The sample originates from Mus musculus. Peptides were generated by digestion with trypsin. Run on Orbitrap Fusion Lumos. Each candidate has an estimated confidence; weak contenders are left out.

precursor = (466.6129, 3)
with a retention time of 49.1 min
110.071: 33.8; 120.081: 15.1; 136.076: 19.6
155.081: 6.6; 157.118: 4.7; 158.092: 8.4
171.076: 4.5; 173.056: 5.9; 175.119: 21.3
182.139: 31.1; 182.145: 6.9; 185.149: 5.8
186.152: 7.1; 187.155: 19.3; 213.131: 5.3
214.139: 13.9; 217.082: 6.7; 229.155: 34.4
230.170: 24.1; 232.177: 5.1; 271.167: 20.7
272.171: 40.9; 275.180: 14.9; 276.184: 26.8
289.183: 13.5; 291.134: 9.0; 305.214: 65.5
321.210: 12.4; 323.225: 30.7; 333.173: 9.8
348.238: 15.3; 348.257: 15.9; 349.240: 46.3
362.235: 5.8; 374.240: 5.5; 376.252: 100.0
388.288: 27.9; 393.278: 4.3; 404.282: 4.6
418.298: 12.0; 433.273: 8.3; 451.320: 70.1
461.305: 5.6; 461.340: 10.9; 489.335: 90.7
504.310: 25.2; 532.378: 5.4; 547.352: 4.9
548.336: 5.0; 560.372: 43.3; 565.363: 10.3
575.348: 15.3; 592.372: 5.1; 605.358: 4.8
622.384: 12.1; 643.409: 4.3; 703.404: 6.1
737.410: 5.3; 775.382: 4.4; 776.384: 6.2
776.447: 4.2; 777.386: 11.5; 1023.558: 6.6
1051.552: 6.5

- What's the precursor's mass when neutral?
  1396.817 Da, calculated as (m/z − 1.00728) × 3.

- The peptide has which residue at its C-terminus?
  Lysine, written K.

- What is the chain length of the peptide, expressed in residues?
  8 residues long.

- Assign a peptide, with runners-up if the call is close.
  [TMTpro]-ALATDGNK[TMTpro] (prob. 0.99)

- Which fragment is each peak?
    305.214 cleaved tag
  348.257 a1
  376.252 b1
  451.320 y1
  461.340 a2
  489.335 b2
  532.378 a3
  547.352 y2-H2O
  548.336 y2-NH3
  560.372 b3
  565.363 y2
  605.358 y3-NH3
  622.384 y3
  643.409 b4-H2O
  737.410 y4
  776.447 b5

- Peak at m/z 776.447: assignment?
  Identity of m/z 776.447: b5 - the first 5 residues (ALATD), charge 1+.

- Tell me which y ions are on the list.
  y1, y2, y3 and y4.

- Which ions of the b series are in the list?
  b1, b2, b3 and b5.